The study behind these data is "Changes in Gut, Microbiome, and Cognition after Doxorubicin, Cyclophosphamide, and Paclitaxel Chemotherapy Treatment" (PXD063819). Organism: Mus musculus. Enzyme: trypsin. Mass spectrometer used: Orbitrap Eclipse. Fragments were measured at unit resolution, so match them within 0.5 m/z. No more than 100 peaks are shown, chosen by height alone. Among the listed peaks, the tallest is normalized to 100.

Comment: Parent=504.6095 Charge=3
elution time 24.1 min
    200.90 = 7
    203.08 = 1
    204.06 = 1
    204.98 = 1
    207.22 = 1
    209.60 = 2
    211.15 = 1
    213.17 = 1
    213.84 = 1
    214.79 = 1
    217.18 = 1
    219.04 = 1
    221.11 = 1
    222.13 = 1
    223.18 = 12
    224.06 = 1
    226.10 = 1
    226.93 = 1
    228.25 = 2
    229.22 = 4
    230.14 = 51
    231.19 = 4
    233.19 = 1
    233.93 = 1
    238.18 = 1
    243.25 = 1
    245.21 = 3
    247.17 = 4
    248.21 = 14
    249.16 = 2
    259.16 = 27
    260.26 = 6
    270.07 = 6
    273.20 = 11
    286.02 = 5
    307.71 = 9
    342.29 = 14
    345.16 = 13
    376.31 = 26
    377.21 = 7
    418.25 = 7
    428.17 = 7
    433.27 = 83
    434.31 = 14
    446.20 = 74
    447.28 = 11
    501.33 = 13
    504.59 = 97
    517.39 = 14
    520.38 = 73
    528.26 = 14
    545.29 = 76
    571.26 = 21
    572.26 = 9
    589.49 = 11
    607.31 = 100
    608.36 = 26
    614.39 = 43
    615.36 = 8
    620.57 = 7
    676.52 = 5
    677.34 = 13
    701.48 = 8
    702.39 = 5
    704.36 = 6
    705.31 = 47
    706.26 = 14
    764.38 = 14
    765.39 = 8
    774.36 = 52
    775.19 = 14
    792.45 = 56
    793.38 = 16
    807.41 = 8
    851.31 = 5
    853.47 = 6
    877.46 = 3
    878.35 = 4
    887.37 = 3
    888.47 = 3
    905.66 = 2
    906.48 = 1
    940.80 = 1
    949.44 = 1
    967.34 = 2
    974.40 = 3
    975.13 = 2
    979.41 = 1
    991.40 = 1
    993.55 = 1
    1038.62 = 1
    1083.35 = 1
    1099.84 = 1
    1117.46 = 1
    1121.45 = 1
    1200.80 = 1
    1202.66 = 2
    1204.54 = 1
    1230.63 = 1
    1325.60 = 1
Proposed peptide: [TMT6plex]-DTVC[Carbamidomethyl]SLSSGK[TMT6plex]
Estimated confidence: 0.99
Other possibilities: nothing close
Modified residues: a TMT 6/10/11-plex tag on the N-terminus, carbamidomethylation on C4 and a TMT 6/10/11-plex tag on K10
Formula: C57[13C]8H112N14[15N]2O22S
Calculated monoisotopic mass: 1510.8067 Da
Backbone bonds with an ion: 9 of 9
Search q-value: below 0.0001
Observed mass: 1510.807 Da
Marked peaks: 273.20 -> b3^2; 345.16 -> b1; 376.31 -> y1; 377.21 -> y1 iso1; 418.25 -> a2; 428.17 -> b2-H2O; 433.27 -> y2; 434.31 -> y2 iso1; 446.20 -> b2; 447.28 -> b2 iso1; 517.39 -> a3; 520.38 -> y3; 528.26 -> b3-NH3; 545.29 -> b3; 607.31 -> y4; 608.36 -> y4 iso1; 677.34 -> a4; 705.31 -> b4; 706.26 -> b4 iso1; 764.38 -> a5; 774.36 -> b5-H2O; 775.19 -> b5-H2O iso1; 792.45 -> b5; 793.38 -> b5 iso1; 807.41 -> y6; 887.37 -> b6-H2O; 974.40 -> b7-H2O